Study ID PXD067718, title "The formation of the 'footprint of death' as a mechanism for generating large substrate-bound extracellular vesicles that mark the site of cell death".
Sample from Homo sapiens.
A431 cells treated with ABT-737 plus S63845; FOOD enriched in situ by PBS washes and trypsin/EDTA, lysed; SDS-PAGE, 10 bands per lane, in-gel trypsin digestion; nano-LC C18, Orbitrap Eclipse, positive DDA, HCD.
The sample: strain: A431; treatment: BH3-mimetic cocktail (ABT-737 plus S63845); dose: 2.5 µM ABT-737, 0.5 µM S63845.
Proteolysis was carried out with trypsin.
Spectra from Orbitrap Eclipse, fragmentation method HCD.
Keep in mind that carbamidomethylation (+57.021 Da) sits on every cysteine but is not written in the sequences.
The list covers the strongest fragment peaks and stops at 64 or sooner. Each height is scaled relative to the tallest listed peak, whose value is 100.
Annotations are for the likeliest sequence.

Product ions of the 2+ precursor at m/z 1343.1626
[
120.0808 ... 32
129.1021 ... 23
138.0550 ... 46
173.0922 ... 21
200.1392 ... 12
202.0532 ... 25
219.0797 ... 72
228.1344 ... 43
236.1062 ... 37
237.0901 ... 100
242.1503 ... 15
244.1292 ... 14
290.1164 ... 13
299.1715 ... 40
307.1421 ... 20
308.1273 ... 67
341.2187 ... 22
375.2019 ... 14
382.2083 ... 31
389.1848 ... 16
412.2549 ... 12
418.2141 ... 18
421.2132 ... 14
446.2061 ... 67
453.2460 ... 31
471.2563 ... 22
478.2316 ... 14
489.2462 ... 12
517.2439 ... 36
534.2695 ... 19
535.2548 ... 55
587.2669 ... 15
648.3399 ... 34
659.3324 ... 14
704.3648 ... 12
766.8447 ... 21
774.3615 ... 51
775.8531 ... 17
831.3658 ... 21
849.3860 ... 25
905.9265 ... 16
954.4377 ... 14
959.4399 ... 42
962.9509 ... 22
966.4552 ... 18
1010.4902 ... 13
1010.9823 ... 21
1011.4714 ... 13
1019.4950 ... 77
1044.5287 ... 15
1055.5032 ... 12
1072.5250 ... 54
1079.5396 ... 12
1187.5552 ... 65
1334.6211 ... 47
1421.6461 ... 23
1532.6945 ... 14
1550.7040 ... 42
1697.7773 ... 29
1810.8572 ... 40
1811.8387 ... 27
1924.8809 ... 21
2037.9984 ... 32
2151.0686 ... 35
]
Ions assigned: 237.0901 -> y2, 308.1273 -> y3, 421.2132 -> y4, 478.2316 -> y5, 535.2548 -> y6, 648.3399 -> y7, 659.3324 -> b6, 774.3615 -> b7, 959.4399 -> b9, 1072.5250 -> b10, 1187.5552 -> b11, 1334.6211 -> b12, 1421.6461 -> b13, 1550.7040 -> b14, 775.8531 -> b14++, 1697.7773 -> b15, 849.3860 -> b15++, 1810.8572 -> b16, 905.9265 -> b16++, 1924.8809 -> b17, 962.9509 -> b17++, 2037.9984 -> b18, 1019.4950 -> b18++, 2151.0686 -> b19, 173.0922 -> y2-CH4SO, 219.0797 -> y2-H2O, 244.1292 -> y3-CH4SO, 290.1164 -> y3-H2O, 471.2563 -> y6-CH4SO, 1055.5032 -> b10-NH3, 1532.6945 -> b14-H2O, 766.8447 -> b14-H2O++, 954.4377 -> b17-NH3++, 1010.4902 -> b18-H2O++, 1010.9823 -> b18-NH3++, 1044.5287 -> a10, 200.1392 -> internal-LN-CO, 228.1344 -> internal-LN, 242.1503 -> internal-QL, 299.1715 -> internal-GQL, 341.2187 -> internal-LNL, 375.2019 -> internal-FLN, 389.1848 -> internal-GLAM(ox), 120.0808 -> immonium F
Rank 1: KLDTNSDGQLDFSEFLNLIGGLAM(ox)A (confidence 0.99)
Formula: C117H185N29O41S; Calculated monoisotopic mass: 2684.3003 Da; Precursor mass error: +3.8 ppm; Protein's organism: Homo sapiens; Order not fixed by the main ion series: K1-S6, G8-Q9, M24-A25